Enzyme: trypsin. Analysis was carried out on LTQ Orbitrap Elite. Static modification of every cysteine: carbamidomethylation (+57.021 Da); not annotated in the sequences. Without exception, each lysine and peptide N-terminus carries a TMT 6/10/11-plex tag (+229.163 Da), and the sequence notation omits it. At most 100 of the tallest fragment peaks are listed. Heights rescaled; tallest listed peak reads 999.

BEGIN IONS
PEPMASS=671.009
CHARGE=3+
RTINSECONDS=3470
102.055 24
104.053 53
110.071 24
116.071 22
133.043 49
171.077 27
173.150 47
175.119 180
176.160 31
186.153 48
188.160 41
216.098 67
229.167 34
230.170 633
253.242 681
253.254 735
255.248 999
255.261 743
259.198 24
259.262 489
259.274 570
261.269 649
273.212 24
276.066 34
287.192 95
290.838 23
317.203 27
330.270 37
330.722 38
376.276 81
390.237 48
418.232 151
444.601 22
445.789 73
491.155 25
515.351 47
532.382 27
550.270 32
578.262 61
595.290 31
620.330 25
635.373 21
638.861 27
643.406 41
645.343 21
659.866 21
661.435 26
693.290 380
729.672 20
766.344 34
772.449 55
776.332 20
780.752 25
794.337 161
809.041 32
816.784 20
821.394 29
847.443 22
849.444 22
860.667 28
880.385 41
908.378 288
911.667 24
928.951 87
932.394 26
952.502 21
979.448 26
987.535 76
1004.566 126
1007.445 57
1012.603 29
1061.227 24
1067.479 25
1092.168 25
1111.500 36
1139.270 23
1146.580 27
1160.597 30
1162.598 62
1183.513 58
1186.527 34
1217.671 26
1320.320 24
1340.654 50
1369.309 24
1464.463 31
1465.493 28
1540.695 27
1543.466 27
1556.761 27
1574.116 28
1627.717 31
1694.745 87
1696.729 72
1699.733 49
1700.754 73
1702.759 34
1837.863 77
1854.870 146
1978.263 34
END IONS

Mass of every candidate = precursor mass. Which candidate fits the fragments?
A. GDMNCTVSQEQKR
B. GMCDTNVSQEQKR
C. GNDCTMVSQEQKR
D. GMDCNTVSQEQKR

Option B: GMCDTNVSQEQKR. Series b and y, matched ions: 7 for A, 13 for B, 7 for C and 10 for D.

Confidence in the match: secure
Peak identities: imm. E (102.055) | imm. M (104.053) | imm. C(cam) (133.043) | y1 (175.119) | intact tag (230.170) | a1 (259.198) | b1 (287.192) | y3++ (330.722) | a2 (390.237) | b2 (418.232) | y2-NH3 (515.351) | y2 (532.382) | a3 (550.270) | b3 (578.262) | y3-NH3 (643.406) | y9++ (659.866) | b4 (693.290) | a5 (766.344) | y4-NH3 (772.449) | b5-H2O (776.332) | b5 (794.337) | a6 (880.385) | b6 (908.378) | a7 (979.448) | y6-NH3 (987.535) | y6 (1004.566) | b7 (1007.445) | y8 (1217.671)